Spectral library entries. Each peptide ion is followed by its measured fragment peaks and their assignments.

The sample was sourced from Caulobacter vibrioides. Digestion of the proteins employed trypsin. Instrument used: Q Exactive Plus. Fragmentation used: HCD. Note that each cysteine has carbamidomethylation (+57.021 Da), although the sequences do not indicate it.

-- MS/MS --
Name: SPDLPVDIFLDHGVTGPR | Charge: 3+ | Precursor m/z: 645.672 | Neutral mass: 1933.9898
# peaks
157.097   23.8 <a2> | 169.134   24.1
185.092   12.9 <b2> | 201.123   7.1 <int. VT>
213.087   35.7 <int. PD> | 282.107   7.6 <b3-H2O>
287.618   5.9 | 300.119   100.0 <b3>
312.155   45.2 <int. PVD> | 376.190   6.2 <int. DIF>
385.208   27.9 <a4> | 413.206   9.9 <b4>
425.239   7.7 <int. DLPV> | 586.329   11.2 <y6>
663.844   13.0 <y12²⁺> | 723.391   32.0 <y7>
761.909   40.1 <y14²⁺> | 762.895   8.5
800.418   7.6 | 838.418   25.1 <y8>
951.502   19.6 <y9> | 1098.571   19.9 <y10>
1326.694   8.0 <y12>
Match confidence: very strong, 99%

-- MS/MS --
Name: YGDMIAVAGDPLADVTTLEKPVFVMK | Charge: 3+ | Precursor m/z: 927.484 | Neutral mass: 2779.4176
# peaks
228.231   10.3 | 245.132   8.9 <int. MI>
278.154   17.0 <y2> | 282.182   13.0 <int. PLA>
336.118   100.0 <b3> | 370.202   10.1
391.161   32.3 | 397.208   10.2 <int. DPLA>
454.230   13.1 | 467.159   27.1 <b4>
524.290   15.0 <y4> | 535.220   10.2
552.245   22.1 | 720.413   33.0 <y6>
779.371   11.7 | 848.504   11.6 <y7>
849.519   9.9 | 894.502   47.5 <y16²⁺>
895.004   69.1 <y16²⁺ M+1> | 978.559   9.9
980.515   10.1 <y18²⁺> | 1016.547   14.2
1101.088   13.2 <y21²⁺> | 1191.671   12.0 <y10>
1292.716   44.6 <y11> | 1391.807   13.8 <y12>
1506.823   13.9 <y13> | 1577.876   11.1 <y14>
Match confidence: very strong, 99%

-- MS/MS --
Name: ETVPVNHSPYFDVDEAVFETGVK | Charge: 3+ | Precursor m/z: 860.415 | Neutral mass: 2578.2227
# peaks
185.092   10.1 <int. SP> | 187.108   11.5 <int. DV-CO>
195.076   34.8 | 197.128   6.5 <int. VP>
203.102   17.5 <a2> | 213.087   100.0 <b2-H2O>
215.103   10.8 <int. DV> | 231.098   33.5 <b2>
245.077   16.7 <int. DE> | 246.181   6.4 <y2>
252.108   8.6 <int. NH> | 263.103   16.6 <int. FD>
266.149   6.6 | 277.118   8.8 <int. FE>
284.160   7.0 | 294.145   14.0
303.202   19.2 <y3> | 311.173   12.3 <int. PVN>
312.155   48.0 <b3-H2O> | 316.114   18.7 <int. DEA>
330.166   6.3 <b3> | 339.142   7.6 <int. NHS>
384.195   8.2 | 398.193   7.0
404.250   47.8 <y4> | 415.182   8.8 <int. VDEA>
420.234   9.3 | 448.230   11.0 <int. PVNH>
466.204   6.8 | 517.252   8.0
523.218   7.7 <int. PYFD> | 529.241   45.7
533.294   26.9 <y5> | 535.261   40.8 <int. PVNHS>
578.774   13.8 | 636.285   12.3
680.362   79.3 <y6> | 736.828   7.7
779.429   50.8 <y7> | 795.376   13.8
846.408   17.6 <b8-H2O> | 850.467   49.8 <y8>
864.420   8.3 <b8> | 942.443   9.5
961.485   8.1 | 979.509   33.9 <y9>
1057.475   41.0 | 1076.503   6.3
1094.536   75.9 <y10> | 1106.526   19.4 <b10-H2O>
1117.033   15.3 <y20-NH3²⁺> | 1124.530   12.7 <b10>
1125.537   27.9 <y20²⁺> | 1156.541   11.3
1193.596   14.0 <y11> | 1253.579   7.9
1271.580   22.9 | 1308.632   19.2 <y12>
1368.618   18.2 <b12-H2O> | 1386.626   17.4 <b12>
1400.609   8.1 | 1455.698   9.6 <y13>
1715.814   22.1 <y15> | 1802.852   8.5 <y16>
Match confidence: very strong, 99%